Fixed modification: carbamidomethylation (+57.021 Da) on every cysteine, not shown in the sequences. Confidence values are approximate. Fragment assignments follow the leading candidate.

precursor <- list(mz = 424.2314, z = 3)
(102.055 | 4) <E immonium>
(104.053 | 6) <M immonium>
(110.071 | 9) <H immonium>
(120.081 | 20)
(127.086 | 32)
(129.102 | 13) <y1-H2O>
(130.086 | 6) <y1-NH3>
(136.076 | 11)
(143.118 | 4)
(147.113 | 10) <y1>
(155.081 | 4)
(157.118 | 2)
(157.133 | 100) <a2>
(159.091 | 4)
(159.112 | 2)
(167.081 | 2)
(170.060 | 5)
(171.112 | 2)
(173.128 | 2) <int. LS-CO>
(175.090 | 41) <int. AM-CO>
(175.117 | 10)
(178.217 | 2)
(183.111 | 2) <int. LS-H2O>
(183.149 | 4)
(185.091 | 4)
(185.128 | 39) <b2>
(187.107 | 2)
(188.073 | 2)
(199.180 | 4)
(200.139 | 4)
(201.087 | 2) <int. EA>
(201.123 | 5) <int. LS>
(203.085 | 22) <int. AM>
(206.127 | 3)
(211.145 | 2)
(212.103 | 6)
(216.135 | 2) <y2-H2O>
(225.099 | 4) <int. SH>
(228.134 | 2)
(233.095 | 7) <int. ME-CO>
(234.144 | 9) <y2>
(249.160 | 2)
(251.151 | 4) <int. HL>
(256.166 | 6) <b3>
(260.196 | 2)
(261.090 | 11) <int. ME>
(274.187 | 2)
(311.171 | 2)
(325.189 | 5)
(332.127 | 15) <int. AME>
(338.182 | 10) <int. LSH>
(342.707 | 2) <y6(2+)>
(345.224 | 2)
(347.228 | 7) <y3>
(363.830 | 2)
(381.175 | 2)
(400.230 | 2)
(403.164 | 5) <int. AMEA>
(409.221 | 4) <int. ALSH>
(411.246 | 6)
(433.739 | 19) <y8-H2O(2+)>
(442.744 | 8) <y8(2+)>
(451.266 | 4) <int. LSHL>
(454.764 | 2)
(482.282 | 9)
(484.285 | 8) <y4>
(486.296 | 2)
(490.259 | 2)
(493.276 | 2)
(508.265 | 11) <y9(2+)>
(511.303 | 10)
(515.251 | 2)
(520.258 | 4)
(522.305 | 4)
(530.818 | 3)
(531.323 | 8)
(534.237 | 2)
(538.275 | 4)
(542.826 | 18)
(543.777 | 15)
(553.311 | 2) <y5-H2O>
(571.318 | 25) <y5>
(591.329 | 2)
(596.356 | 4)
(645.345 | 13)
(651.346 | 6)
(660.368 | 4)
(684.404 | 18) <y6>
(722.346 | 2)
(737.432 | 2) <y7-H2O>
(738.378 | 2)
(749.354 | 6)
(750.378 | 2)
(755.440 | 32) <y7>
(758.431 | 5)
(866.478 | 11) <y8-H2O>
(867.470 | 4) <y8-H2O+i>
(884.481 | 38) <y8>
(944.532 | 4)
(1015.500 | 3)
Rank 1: ALAMEALSHLSK
Confidence: secure, 99%
Modified residues: none
Monoisotopic mass: 1269.6751 Da
Mass error: -2.2 ppm
Cleavages seen: 10 of 11
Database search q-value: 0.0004
Observed mass: 1269.672 Da
Residues the ladder does not order: A1-L2

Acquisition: Fragmentation: HCD; instrument: Orbitrap Fusion ETD. No biological sample was used; the peptides were synthesised.